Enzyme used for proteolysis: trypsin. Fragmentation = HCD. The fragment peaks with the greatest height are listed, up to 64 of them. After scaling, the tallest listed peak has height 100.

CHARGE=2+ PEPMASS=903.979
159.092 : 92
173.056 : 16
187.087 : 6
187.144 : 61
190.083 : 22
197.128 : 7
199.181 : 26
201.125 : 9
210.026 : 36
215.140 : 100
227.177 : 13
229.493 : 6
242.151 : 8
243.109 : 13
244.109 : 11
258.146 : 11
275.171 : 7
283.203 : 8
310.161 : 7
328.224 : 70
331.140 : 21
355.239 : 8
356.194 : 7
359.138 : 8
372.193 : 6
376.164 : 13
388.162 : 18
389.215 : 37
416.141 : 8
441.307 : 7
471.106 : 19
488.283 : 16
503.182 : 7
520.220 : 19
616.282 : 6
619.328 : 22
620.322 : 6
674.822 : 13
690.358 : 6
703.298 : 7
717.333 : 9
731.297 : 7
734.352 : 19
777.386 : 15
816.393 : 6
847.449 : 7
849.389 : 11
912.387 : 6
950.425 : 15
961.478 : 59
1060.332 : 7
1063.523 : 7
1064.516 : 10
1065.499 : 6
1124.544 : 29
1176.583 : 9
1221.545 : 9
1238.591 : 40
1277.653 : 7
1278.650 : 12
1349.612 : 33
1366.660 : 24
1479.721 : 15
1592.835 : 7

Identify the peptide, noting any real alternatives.
TILIQNYGGIDMVNQK
Estimated probability: 99%

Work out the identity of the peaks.
275.17 -> y2, 389.22 -> y3, 488.28 -> y4, 619.33 -> y5, 734.35 -> y6, 847.45 -> y7, 961.48 -> y9, 1124.54 -> y10, 1238.59 -> y11, 1366.66 -> y12, 1479.72 -> y13, 1592.84 -> y14, 215.14 -> b2, 328.22 -> b3, 441.31 -> b4, 258.15 -> y2-NH3, 372.19 -> y3-NH3, 717.33 -> y6-NH3, 1221.55 -> y11-NH3, 1349.61 -> y12-NH3, 674.82 -> y12-H2O 2+, 197.13 -> b2-H2O, 187.14 -> a2, 199.18 -> int(IL-CO), 227.18 -> int(IL), 242.15 -> int(IQ), 243.11 -> int(QN), 356.19 -> int(IQN)